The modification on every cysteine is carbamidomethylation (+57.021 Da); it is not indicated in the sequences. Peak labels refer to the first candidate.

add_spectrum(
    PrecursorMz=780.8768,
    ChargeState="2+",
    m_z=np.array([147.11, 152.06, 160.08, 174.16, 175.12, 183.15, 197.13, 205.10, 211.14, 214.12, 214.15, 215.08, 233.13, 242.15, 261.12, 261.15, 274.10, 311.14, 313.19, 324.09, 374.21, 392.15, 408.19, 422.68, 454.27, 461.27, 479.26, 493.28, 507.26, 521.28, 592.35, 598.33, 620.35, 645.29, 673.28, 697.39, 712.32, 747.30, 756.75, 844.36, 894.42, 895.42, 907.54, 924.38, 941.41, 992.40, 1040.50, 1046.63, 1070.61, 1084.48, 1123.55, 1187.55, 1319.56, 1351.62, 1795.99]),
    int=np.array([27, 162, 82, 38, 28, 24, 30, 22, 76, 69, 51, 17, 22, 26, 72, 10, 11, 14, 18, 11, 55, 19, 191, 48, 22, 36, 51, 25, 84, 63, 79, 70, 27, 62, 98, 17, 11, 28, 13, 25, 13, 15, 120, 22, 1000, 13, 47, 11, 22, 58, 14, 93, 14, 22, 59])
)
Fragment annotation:
175.12 y1
183.15 a2
197.13 internal-VP
211.14 b2
233.13 internal-PY-CO
261.12 internal-PY
311.14 internal-YF
374.21 b3
408.19 internal-PYF
422.68 y7^2+
493.28 a4
507.26 internal-PYFV
521.28 b4
592.35 a5
620.35 b5
747.30 y6
844.36 y7
924.38 y8-NH3
941.41 y8
1187.55 y10
Hits:
#1 LPYFVPPPGCEER	99%
Molecular formula: C72H105N17O20S; Mass error: -3.3 ppm; Cleavages seen: 7 of 12; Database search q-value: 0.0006; Protein match: Nucleolar GTP-binding protein 2 (ngp-1, Q9XXN4); Taxon: Caenorhabditis elegans; Measured neutral mass: 1559.739 Da; Order not fixed by the main ion series: L1-P2, P8-E12

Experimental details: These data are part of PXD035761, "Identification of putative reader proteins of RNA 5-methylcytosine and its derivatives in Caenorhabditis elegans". The sample derives from Caenorhabditis elegans. Experimental condition: material: whole worm lysate, RNA bait pulldown; time: gravid adult; medium: NGM plates with E. coli HB101. Enzyme used for proteolysis: trypsin. Acquisition was done on Q Exactive. Where isotope peaks gave a fragment's charge, it was converted to its singly charged m/z.